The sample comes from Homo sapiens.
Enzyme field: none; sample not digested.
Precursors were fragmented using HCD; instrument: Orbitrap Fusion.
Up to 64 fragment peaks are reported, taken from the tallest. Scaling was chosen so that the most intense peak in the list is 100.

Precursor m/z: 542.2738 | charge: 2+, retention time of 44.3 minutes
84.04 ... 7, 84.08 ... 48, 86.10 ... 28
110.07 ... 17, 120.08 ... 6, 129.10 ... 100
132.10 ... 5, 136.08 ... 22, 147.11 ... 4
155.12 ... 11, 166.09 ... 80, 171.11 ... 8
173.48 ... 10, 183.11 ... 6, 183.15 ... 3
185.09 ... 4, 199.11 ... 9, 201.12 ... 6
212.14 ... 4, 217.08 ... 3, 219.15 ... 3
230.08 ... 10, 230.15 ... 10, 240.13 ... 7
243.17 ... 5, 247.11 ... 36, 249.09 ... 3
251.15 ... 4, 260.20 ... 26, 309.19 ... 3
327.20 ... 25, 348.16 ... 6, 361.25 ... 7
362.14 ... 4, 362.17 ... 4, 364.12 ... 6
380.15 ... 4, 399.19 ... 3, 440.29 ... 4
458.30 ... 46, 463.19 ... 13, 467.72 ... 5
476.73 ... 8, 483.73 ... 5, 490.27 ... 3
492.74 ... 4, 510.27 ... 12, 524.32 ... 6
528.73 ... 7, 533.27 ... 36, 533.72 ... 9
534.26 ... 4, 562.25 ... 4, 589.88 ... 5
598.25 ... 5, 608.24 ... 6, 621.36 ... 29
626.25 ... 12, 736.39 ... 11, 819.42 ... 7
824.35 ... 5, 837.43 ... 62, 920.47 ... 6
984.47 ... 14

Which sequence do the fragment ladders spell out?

The 2+ precursor at m/z 542.2738 corresponds to a neutral mass of 1082.533 Da.

Beginning at water plus a proton (19.018), read the y ions from the C-terminus:
y1 132.10: +113.08 = L/I
y2 260.20: +128.10 = K
y3 361.25: +101.05 = T
y4 458.30: +97.05 = P
y5 621.36: +163.06 = Y
y6 736.39: +115.03 = D
y7 837.43: +101.04 = T
y8 984.47: +147.04 = M(+15.99)
The gap from the last y ion to the whole peptide (MH+) is 99.07, which corresponds to V

b fragments, read from the N-terminus, starting with one proton (1.007):
b2 247.11: +246.10 = possibly M(+15.99) + V (order not shown)
b3 348.16: +101.05 = T
b4 463.19: +115.03 = D
b5 626.25: +163.06 = Y
b7 824.35: +198.10 = possibly P + T (order not shown)
Remaining mass between the last b ion and MH+ - H2O: 241.18 = possibly K + L/I (order not shown)

Matched to VM(ox)TDYPTKL, 1082.532 Da calc. Telling L from I takes more than these masses.

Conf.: secure, 99%
Marked peaks:
84.08	imm(K-NH3)
86.10	imm(L/I)
132.10	y(1)
136.08	imm(Y)
171.11	int(PT-CO)
183.11	b(2)-CH4SO
199.11	int(PT)
212.14	int(TK-H2O)
217.08	int(TD)
230.15	int(TK)
243.17	y(2)-NH3
247.11	b(2)
249.09	int(M(ox)T)
260.20	y(2)
309.19	int(PTK-H2O)
327.20	int(PTK)
348.16	b(3)
361.25	y(3)
362.14	int(TDY-H2O)
362.17	int(YPT)
364.12	int(M(ox)TD)
380.15	int(TDY)
399.19	b(4)-CH4SO
440.29	y(4)-H2O
458.30	y(4)
463.19	b(4)
467.72	b(8)-H2O 2+
476.73	b(8) 2+
483.73	y(8)-H2O 2+
490.27	int(YPTK)
492.74	y(8) 2+
510.27	precursor-CH4SO 2+
533.27	precursor-H2O 2+
562.25	b(5)-CH4SO
598.25	a(5)
608.24	b(5)-H2O
621.36	y(5)
626.25	b(5)
736.39	y(6)
819.42	y(7)-H2O
824.35	b(7)
837.43	y(7)
920.47	y(8)-CH4SO
984.47	y(8)